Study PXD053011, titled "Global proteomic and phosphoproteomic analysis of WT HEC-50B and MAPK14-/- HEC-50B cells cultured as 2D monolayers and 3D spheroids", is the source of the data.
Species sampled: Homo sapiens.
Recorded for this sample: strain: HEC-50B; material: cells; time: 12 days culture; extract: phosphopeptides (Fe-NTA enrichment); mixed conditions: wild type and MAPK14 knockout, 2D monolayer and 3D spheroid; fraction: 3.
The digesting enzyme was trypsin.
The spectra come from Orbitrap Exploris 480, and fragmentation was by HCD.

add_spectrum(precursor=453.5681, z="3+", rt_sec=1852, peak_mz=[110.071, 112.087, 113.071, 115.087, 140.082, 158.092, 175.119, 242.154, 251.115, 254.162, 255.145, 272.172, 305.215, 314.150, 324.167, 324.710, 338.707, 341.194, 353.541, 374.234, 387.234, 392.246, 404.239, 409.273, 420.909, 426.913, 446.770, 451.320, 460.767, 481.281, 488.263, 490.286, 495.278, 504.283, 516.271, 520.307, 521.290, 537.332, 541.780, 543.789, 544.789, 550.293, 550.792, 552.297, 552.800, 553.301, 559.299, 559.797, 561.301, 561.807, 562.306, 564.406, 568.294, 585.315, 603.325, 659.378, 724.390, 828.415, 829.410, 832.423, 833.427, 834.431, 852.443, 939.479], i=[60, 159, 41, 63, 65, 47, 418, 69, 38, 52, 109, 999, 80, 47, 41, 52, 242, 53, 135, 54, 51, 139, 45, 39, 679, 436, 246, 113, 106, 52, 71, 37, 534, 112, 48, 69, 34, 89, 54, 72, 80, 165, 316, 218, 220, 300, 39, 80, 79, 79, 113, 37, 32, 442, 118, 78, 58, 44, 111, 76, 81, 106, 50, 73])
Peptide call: (+304.21)-SQRPFS(+79.97)PR - very high, 99%
Mods: a TMTpro tag on the N-terminus and phosphorylation on S6
Formula: C50[13C]7H93N16[15N]2O18P
Mass error: -0.3 ppm
Bond coverage: 7 of 7
Observed mass: 1357.682 Da
What each peak is:
* 175.119 = y1
* 272.172 = y2
* 392.246 = b1
* 520.307 = b2
* 338.707 = b3^2+
* 387.234 = b4^2+
* 460.767 = b5^2+
* 158.092 = y1-NH3
* 254.162 = y2-H2O
* 255.145 = y2-NH3
* 341.194 = y3-H3PO4
* 488.263 = y4-H3PO4
* 585.315 = y5-H3PO4
* 659.378 = b3-NH3
* 495.278 = b6-H3PO4^2+
* 420.909 = p-H3PO4^3+
* 112.087 = R-NH3 immonium
* 305.215 = whole tag